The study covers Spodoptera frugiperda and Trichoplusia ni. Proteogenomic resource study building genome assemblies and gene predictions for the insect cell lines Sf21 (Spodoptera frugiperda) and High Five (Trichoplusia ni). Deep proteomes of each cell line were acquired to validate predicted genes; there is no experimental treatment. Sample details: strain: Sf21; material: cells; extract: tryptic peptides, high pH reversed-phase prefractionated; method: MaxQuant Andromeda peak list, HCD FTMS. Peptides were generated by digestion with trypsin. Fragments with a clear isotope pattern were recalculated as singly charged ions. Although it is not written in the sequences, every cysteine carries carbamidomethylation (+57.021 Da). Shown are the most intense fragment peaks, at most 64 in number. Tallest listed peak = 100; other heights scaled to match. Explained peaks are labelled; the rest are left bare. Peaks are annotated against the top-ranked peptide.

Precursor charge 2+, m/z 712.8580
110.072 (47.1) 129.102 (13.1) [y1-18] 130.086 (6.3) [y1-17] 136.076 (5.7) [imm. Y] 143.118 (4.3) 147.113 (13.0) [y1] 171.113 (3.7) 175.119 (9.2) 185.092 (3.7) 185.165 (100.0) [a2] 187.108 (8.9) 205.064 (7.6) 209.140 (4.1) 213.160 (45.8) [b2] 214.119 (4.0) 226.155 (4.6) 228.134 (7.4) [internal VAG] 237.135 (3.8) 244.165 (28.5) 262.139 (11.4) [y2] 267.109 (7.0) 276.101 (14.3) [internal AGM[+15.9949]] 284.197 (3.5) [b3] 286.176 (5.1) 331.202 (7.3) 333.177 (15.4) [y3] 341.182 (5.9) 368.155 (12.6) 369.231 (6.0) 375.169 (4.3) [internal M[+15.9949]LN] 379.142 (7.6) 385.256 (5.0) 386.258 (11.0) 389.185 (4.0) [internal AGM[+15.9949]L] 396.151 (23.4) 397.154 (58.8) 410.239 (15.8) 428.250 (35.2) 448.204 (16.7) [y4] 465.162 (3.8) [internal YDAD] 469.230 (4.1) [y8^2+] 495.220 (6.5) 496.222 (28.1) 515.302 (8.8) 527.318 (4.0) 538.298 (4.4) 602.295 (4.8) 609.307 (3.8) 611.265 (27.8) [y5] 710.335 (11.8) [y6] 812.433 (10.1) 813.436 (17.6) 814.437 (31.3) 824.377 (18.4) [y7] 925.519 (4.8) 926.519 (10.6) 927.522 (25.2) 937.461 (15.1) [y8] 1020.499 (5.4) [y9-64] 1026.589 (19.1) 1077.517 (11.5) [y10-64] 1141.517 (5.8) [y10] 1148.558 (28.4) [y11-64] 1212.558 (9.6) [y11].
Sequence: IVAGM[+15.9949]LNVYDADK [0.99]
Mods: oxidation on M5
Calculated monoisotopic mass: 1423.7017 Da
Precursor error: -0.2 ppm
Bond coverage: 10 of 12
Neutral mass: 1423.701 Da